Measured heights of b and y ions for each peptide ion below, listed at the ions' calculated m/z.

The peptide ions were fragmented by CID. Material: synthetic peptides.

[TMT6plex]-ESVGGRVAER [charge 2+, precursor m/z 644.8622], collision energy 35
```
304.162   35 "y2"
344.198   12 "y6^2"
359.213   235 "b1"
375.199   35 "y3"
408.232   71 "b6^2"
422.243   12 "y8^2"
446.245   82 "b2"
457.766   47 "b7^2"
465.759   341 "y9^2"
474.267   118 "y4"
493.285   106 "b8^2"
545.313   129 "b3"
557.806   752 "b9^2"
602.335   141 "b4"
630.368   376 "y5"
659.356   47 "b5"
687.390   35 "y6"
744.411   47 "y7"
815.457   94 "b6"
843.480   47 "y8"
914.526   47 "b7"
930.512   247 "y9"
985.563   71 "b8"
1114.605   999 "b9"
```

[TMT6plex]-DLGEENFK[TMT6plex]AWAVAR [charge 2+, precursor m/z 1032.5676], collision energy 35
```
345.224   100 "y3"
416.262   30 "y4"
458.281   40 "b2"
515.303   50 "b3"
589.356   20 "y8^2"
602.341   50 "y5"
644.345   100 "b4"
646.377   80 "y9^2"
673.378   80 "y6"
696.382   40 "b8^2"
710.899   120 "y10^2"
731.901   60 "b9^2"
773.388   100 "b5"
775.420   30 "y11^2"
803.931   50 "y12^2"
824.940   130 "b10^2"
860.473   999 "y13^2"
887.431   80 "b6"
909.993   160 "b12^2"
945.512   140 "b13^2"
1034.499   10 "b7"
1177.704   60 "y8"
1291.747   140 "y9"
1391.757   60 "b8"
1420.790   90 "y10"
1462.794   40 "b9"
1549.832   20 "y11"
1606.854   80 "y12"
1648.874   30 "b10"
1719.938   100 "y13"
1818.979   30 "b12"
1890.016   70 "b13"
```

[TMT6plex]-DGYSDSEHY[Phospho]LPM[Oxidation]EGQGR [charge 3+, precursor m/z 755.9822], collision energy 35
```
273.635   20 "y5^2"
345.197   60 "b1"
360.199   10 "y3"
395.679   30 "y7^2"
402.219   20 "b2"
417.220   120 "y4"
546.263   130 "y5"
560.741   280 "b8^2"
565.282   30 "b3"
573.736   30 "y9^2"
642.266   240 "y10^2"
652.314   70 "b4"
682.256   699 "b9^2"
693.298   90 "y6"
706.787   260 "y11^2"
738.798   999 "b10^2"
767.341   320 "b5"
787.324   40 "b11^2"
790.351   529 "y7"
807.816   30 "y13^2"
851.332   30 "y14^2"
854.373   70 "b6"
860.842   60 "b12^2"
903.435   240 "y8"
925.363   120 "b13^2"
932.864   30 "y15^2"
953.874   30 "b14^2"
961.375   90 "y16^2"
983.416   250 "b7"
1017.903   30 "b15^2"
1046.414   50 "b16^2"
1120.474   20 "b8"
1146.465   120 "y9"
1283.524   10 "y10"
1363.504   10 "b9"
1476.588   20 "b10"
```

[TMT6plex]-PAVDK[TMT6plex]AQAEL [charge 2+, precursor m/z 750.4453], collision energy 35
```
398.260   90 "b2"
485.310   70 "b5^2"
497.328   70 "b3"
520.829   70 "b6^2"
584.858   529 "b7^2"
587.337   30 "y9^2"
612.355   440 "b4"
620.377   240 "b8^2"
684.898   999 "b9^2"
888.535   370 "y6"
969.613   20 "b5"
1003.562   100 "y7"
1040.651   30 "b6"
1102.631   50 "y8"
1173.668   30 "y9"
```

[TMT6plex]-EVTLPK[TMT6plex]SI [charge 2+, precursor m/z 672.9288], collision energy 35
```
359.213   674 "b1"
444.292   11 "y6^2"
458.281   517 "b2"
493.826   11 "y7^2"
559.329   999 "b3"
563.865   831 "b6^2"
576.392   157 "y3"
607.381   876 "b7^2"
769.466   22 "b5"
786.529   404 "y5"
887.576   674 "y6"
986.645   494 "y7"
```

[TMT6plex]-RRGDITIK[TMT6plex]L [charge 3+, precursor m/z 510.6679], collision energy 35
```
271.690   999 "b2^2"
300.201   90 "b3^2"
357.714   869 "b4^2"
386.271   50 "b1"
408.791   20 "y5^2"
414.256   70 "b5^2"
464.780   40 "b6^2"
466.305   60 "y6^2"
489.360   300 "y2"
494.816   30 "y7^2"
521.322   50 "b7^2"
542.372   30 "b2"
572.866   70 "y8^2"
599.394   20 "b3"
602.444   120 "y3"
699.951   20 "b8^2"
703.492   230 "y4"
714.421   30 "b4"
816.576   969 "y5"
827.505   20 "b5"
931.603   10 "y6"
988.624   30 "y7"
```

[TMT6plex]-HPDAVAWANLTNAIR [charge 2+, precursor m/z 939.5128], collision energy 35
```
367.229   554 "b1"
473.283   12 "y4"
539.288   24 "b8^2"
574.331   36 "y5"
579.309   602 "b3"
596.309   36 "b9^2"
650.346   120 "b4"
652.851   48 "b10^2"
687.415   36 "y6"
749.414   169 "b5"
756.402   24 "y14^2"
760.396   12 "b12^2"
795.915   108 "b13^2"
801.458   60 "y7"
820.451   144 "b6"
852.457   24 "b14^2"
872.495   132 "y8"
1006.531   72 "b7"
1058.574   132 "y9"
1077.568   48 "b8"
1129.611   265 "y10"
1191.611   36 "b9"
1228.680   96 "y11"
1299.717   578 "y12"
1304.695   24 "b10"
1414.744   36 "y13"
1511.797   999 "y14"
1703.907   48 "b14"
```

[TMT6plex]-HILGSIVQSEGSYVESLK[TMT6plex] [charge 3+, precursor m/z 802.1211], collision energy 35
```
288.700   34 "y3^2"
297.202   11 "b3^2"
367.229   23 "b1"
369.229   11 "b5^2"
376.276   624 "y1"
402.755   34 "y5^2"
425.771   79 "b6^2"
475.305   102 "b7^2"
480.313   57 "b2"
484.287   23 "y6^2"
489.360   272 "y2"
527.803   11 "y7^2"
539.335   125 "b8^2"
556.313   34 "y8^2"
576.392   500 "y3"
582.851   125 "b9^2"
593.397   182 "b3"
620.835   79 "y9^2"
647.372   238 "b10^2"
650.419   23 "b4"
664.351   34 "y10^2"
675.883   227 "b11^2"
705.434   795 "y4"
719.399   420 "b12^2"
728.380   68 "y11^2"
737.451   102 "b5"
777.914   284 "y12^2"
804.503   23 "y5"
834.456   11 "y13^2"
850.535   999 "b6"
877.972   34 "y14^2"
906.483   68 "y15^2"
914.986   885 "b15^2"
949.603   454 "b7"
958.502   511 "b16^2"
963.025   45 "y16^2"
967.566   170 "y6"
1015.044   272 "b17^2"
1019.567   34 "y17^2"
1054.598   57 "y7"
1077.662   125 "b8"
1111.620   125 "y8"
1164.694   34 "b9"
1240.662   23 "y9"
1293.736   23 "b10"
1327.694   45 "y10"
```

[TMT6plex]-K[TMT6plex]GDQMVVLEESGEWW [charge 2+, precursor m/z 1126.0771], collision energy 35
```
391.176   30 "y2"
587.428   50 "b1"
608.860   290 "b7^2"
644.450   20 "b2"
664.273   10 "y5"
665.402   200 "b8^2"
729.923   230 "b9^2"
759.477   440 "b3"
793.315   10 "y6"
794.444   240 "b10^2"
837.960   140 "b11^2"
866.471   120 "b12^2"
887.535   60 "b4"
922.358   100 "y7"
930.992   999 "b13^2"
1018.576   220 "b5"
1024.032   320 "b14^2"
1035.442   40 "y8"
1216.712   360 "b7"
1329.797   220 "b8"
1458.839   160 "b9"
1492.678   30 "y12"
1587.882   90 "b10"
1674.914   20 "b11"
1731.935   20 "b12"
1860.978   60 "b13"
```

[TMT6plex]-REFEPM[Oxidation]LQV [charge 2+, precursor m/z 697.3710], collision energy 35
```
246.145   30 "y2"
359.229   50 "y3"
386.271   60 "b1"
396.216   30 "b4^2"
444.742   40 "b5^2"
515.314   100 "b2"
518.260   140 "b6^2"
574.802   170 "b7^2"
603.317   410 "y5"
638.831   999 "b8^2"
662.382   110 "b3"
732.360   10 "y6"
791.425   729 "b4"
879.428   10 "y7"
1035.513   60 "b6"
1148.597   110 "b7"
```

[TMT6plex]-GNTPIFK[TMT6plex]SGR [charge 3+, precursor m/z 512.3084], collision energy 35
```
175.119   127 "y1"
232.140   18 "y2"
287.192   91 "b1"
319.172   73 "y3"
338.719   54 "y4^2"
401.235   218 "b2"
412.253   145 "y5^2"
468.795   145 "y6^2"
502.282   963 "b3"
517.321   164 "y7^2"
567.845   164 "y8^2"
608.876   999 "b7^2"
624.867   164 "y9^2"
652.392   363 "b8^2"
676.430   91 "y4"
680.903   836 "b9^2"
712.419   272 "b5"
823.499   91 "y5"
859.488   54 "b6"
1033.636   54 "y7"
```

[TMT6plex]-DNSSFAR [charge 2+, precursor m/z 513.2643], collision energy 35
```
175.119   400 "y1"
246.156   50 "y2"
341.169   10 "y6^2"
345.197   699 "b1"
393.224   80 "y3"
459.240   210 "b2"
480.257   739 "y4"
546.272   130 "b3"
567.289   170 "y5"
633.304   649 "b4"
681.331   999 "y6"
780.373   979 "b5"
851.410   929 "b6"
```

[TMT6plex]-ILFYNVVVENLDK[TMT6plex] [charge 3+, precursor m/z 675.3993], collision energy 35
```
343.254   51 "b1"
376.276   254 "y1"
424.240   34 "y5^2"
456.338   34 "b2"
473.774   102 "y6^2"
491.303   999 "y2"
523.308   34 "y7^2"
603.407   51 "b3"
604.387   169 "y3"
629.864   17 "y9^2"
711.396   152 "y10^2"
718.430   203 "y4"
766.470   51 "b4"
847.472   136 "y5"
880.513   136 "b5"
946.541   102 "y6"
979.581   220 "b6"
1045.609   17 "y7"
1078.650   203 "b7"
1177.718   68 "b8"
1306.761   17 "b9"
```

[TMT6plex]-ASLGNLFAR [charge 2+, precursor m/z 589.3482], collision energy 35
```
175.119   180 "y1"
246.156   40 "y2"
301.207   310 "b1"
388.239   300 "b2"
393.224   210 "y3"
501.323   300 "b3"
506.309   110 "y4"
558.345   320 "b4"
620.352   70 "y5"
672.388   829 "b5"
677.373   500 "y6"
785.472   999 "b6"
790.457   310 "y7"
877.489   709 "y8"
932.540   669 "b7"
1003.577   739 "b8"
```